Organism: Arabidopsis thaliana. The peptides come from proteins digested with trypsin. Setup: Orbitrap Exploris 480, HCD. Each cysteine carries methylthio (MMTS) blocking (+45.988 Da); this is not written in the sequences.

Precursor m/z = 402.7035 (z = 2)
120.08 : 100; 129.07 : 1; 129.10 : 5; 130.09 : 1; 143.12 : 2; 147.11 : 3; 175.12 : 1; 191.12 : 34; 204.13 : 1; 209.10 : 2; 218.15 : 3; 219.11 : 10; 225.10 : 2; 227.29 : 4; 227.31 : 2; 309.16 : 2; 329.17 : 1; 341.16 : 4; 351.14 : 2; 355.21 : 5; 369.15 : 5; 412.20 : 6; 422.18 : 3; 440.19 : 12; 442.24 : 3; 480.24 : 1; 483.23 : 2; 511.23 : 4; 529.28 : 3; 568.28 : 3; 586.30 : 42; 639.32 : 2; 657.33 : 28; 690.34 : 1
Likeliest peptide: FAGSSHAK [0.99]
Molecular formula: C35H53N11O11; Monoisotopic mass: 803.3926 Da; Error: -0.2 ppm; Cleavages seen: 7 of 7; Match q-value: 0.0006; Protein: Small ribosomal subunit protein uS12y (RPS23B, P49201); Protein positions: 40-47; Observed mass: 803.392 Da; Order not shown by the fragments: none
Annotation:
120.08 imm(F)
586.30 y6
191.12 a2
657.33 y7
219.11 b2
369.15 GSSH internal
355.21 y3
129.10 y1-H2O
529.28 y5
568.28 y6-H2O
147.11 y1
442.24 y4
218.15 y2
209.10 HA internal
225.10 SH internal
639.32 y7-H2O
130.09 y1-NH3
329.17 y7(2+)
129.07 AG internal